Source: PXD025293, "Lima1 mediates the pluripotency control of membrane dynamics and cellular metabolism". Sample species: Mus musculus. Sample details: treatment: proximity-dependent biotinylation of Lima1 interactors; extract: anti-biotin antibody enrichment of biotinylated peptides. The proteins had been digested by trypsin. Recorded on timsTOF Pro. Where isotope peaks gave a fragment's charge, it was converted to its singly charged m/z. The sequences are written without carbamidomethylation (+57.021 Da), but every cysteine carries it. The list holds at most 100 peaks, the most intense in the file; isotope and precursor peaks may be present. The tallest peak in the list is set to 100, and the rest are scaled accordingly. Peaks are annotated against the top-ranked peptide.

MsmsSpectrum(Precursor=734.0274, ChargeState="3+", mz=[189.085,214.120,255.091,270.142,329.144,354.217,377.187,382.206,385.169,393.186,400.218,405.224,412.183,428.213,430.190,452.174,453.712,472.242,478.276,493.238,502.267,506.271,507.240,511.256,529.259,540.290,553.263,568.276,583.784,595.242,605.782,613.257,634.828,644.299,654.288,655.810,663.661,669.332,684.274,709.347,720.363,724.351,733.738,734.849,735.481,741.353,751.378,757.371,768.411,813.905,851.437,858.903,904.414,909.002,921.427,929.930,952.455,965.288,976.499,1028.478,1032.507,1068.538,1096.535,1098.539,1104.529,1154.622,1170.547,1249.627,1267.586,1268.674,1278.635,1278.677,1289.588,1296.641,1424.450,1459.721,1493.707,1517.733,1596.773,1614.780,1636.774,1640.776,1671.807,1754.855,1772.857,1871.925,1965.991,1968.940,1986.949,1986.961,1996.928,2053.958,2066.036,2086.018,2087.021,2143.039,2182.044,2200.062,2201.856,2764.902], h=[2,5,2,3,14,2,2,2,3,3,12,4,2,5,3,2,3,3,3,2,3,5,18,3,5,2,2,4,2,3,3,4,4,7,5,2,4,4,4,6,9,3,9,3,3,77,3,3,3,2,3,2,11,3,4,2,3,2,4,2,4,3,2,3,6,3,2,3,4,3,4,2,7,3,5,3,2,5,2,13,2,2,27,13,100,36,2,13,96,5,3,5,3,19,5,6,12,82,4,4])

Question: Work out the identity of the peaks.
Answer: 189.085: internal ST, 214.120: b3, 329.144: b4, 393.186: internal TGPH, 400.218: a5, 405.224: internal GPHL, 428.213: b5, 507.240: y5, 529.259: b6, 568.276: b7-H2O, 595.242: internal PHGSTD, 644.299: y6, 741.353: y7, 904.414: y8, 1068.538: a11, 1096.535: b11, 1104.529: y10, 1267.586: y11, 1278.635: b13-H2O, 1459.721: b14, 1517.733: y13, 1596.773: y14-H2O, 1614.780: y14, 1671.807: y15, 1754.855: y16-H2O, 1772.857: y16, 1871.925: y17, 1968.940: y18-H2O, 1986.961: y18, 2053.958: b20, 2086.018: y19, 2087.021: y19 13C, 2143.039: y20, 2200.062: prec

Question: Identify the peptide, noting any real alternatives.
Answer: GGVDVTGPHLYSIYPHGSTDK
How sure: 0.99

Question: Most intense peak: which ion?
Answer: It is y16 at m/z 1772.857: the last 16 residues (TGPHLYSIYPHGSTDK), charge 1+.

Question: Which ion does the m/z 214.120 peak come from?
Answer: m/z 214.120 = b3; the first 3 residues (GGV), charge 1+.

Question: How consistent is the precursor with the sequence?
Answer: Referenced to the computed m/z of 734.0272, the error is +0.3 ppm.

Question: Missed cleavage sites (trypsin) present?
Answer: None.